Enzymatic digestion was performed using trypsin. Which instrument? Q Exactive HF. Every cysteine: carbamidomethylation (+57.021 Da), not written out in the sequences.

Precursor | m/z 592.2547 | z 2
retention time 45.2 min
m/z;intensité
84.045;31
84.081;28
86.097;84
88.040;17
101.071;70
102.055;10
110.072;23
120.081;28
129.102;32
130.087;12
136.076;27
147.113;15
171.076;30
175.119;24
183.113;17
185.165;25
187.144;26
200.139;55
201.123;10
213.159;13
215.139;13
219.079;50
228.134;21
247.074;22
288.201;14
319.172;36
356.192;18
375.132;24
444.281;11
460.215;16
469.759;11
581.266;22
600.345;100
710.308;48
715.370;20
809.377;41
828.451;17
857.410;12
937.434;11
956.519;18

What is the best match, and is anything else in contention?
DMQVEFDGSR [high, 99%]

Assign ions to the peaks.
ion	m/z
imm Q	101.07
a2	219.08
y6	710.31
y7	809.38
y3	319.17
imm E-H2O	84.05
imm F	120.08
b3	375.13
y1	175.12
b2	247.07
y5	581.27
a1	88.04
y8-H2O++	460.22
y8	937.43
imm E	102.06

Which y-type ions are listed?
y1, y3, y5, y6, y7 and y8.

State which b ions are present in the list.
b2 and b3.

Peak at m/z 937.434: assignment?
m/z: 937.434 | Ion: y8 | Description: the last 8 residues (QVEFDGSR), charge 1+